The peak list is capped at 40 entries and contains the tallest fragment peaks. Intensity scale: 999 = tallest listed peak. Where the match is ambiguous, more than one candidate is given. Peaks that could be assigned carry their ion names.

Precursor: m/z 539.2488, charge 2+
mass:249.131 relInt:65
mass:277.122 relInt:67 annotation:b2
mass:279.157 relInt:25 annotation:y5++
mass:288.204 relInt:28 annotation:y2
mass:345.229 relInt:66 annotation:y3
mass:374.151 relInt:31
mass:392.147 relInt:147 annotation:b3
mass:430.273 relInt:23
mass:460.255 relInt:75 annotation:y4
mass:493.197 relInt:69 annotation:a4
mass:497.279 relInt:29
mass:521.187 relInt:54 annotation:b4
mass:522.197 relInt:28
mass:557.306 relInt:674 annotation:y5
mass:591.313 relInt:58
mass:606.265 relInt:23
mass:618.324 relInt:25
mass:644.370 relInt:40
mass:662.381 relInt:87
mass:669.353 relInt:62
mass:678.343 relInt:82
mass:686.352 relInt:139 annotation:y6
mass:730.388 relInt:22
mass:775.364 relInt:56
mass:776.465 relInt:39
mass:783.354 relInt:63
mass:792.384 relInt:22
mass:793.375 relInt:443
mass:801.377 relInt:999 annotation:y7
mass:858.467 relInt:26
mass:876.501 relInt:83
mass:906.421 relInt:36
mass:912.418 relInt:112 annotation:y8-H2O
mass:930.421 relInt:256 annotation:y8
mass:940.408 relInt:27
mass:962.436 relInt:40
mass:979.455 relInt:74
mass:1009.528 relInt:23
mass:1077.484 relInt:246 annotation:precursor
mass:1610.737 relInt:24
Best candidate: FEDEPN[Deamidated]GLR, 0.99
Mods: deamidation on N6; Calculated mass: 1076.4775 Da; Precursor error: +5.2 ppm; Backbone bonds with an ion: 7 of 8; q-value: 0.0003; Source protein: Peptidyl-prolyl cis-trans isomerase (AM587_10012640, W2IWX8); Organism: Phytophthora nicotianae; Measured neutral mass: 1076.483 Da; Order taken from the database: L8-R9

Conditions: Sample species: Phytophthora nicotianae. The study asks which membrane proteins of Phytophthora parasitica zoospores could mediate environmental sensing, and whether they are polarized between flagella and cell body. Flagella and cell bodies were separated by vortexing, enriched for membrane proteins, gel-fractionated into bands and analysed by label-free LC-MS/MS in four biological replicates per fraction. Flagella and cell bodies separated, membrane proteins enriched (Mem-PER kit), SDS-PAGE gel bands trypsin-digested, C18 desalted; nanoElute C18 Aurora column, timsTOF Pro, positive DDA-PASEF, PEAKS label-free quantification. Recorded for this sample: material: zoospore flagella membrane fraction; time: zoospore stage; medium: V8 liquid medium, then 2% water agar for 7 days, zoospores released in water; extract: membrane-enriched (Mem-PER), SDS-PAGE gel band in-gel tryptic digest. Proteins were subjected to digestion with trypsin. Spectra from timsTOF Pro.